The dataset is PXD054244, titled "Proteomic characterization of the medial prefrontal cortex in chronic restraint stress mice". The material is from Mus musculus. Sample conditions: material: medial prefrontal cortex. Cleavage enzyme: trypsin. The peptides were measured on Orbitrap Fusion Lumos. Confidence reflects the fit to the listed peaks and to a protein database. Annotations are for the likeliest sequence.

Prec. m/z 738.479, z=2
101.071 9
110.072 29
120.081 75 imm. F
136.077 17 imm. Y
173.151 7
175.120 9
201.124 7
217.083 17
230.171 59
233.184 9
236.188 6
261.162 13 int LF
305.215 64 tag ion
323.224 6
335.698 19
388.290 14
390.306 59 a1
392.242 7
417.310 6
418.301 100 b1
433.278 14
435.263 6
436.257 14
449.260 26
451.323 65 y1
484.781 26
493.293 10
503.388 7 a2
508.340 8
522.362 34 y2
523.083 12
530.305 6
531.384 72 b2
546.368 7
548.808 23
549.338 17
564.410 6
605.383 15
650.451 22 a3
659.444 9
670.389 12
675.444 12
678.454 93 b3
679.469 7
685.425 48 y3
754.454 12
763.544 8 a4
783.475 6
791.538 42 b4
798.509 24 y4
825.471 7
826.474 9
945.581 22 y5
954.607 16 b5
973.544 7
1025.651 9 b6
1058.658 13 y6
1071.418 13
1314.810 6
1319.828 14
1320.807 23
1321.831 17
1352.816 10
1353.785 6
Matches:
1. [TMTpro]-ILFIYAK[TMTpro]	99%
Mods: a TMTpro tag on the N-terminus and a TMTpro tag on K7
Intensity explained: 59%
Backbone bonds with an ion: 6 of 6
Protein: TBC1 domain family member 13 (Tbc1d13, Q8R3D1)
Protein positions: 214-220